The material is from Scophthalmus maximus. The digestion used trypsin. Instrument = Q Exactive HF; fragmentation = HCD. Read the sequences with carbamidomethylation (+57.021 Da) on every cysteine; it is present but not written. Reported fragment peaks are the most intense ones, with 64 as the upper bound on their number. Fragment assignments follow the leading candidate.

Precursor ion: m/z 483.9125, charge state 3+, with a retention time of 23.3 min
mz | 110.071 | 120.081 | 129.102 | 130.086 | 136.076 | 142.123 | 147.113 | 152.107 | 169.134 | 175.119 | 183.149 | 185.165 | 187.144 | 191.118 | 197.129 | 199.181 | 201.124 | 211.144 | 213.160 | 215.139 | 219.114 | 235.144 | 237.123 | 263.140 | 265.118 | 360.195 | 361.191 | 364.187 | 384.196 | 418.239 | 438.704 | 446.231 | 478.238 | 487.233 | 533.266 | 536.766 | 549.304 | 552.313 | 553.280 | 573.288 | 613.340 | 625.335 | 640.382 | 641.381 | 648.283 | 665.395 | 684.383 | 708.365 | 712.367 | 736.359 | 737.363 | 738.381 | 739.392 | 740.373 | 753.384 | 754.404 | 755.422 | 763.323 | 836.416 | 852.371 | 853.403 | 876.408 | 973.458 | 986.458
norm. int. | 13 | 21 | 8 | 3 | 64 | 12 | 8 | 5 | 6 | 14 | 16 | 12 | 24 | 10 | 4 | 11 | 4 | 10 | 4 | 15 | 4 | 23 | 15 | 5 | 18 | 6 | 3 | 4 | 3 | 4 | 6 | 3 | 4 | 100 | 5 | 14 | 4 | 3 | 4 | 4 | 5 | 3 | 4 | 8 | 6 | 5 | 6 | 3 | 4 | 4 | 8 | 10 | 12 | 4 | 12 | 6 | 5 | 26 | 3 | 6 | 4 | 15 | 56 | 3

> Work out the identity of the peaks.
immonium Y at 136.076, y1 at 175.119, int. PL-CO at 183.149, a2 at 187.144, b2-H2O at 197.129, int. PL at 211.144, b2 at 215.139, int. YV-CO at 235.144, int. TY-CO at 237.123, int. YV at 263.140, int. TY at 265.118, b3-H2O at 360.195, int. TYV at 364.187, y3 at 418.239, y7++ at 438.704, p-NH3+++ at 478.238, y8++ at 487.233, y4 at 533.266, y9++ at 536.766, y6 at 763.323, y7 at 876.408, y8 at 973.458

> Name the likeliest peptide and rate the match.
LTYVPLDDDKDR
How sure: 99%
Other contenders: nothing close

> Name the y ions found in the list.
y1, y3, y4, y6, y7, y8 and y9.

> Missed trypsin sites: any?
The count is 1, after K10.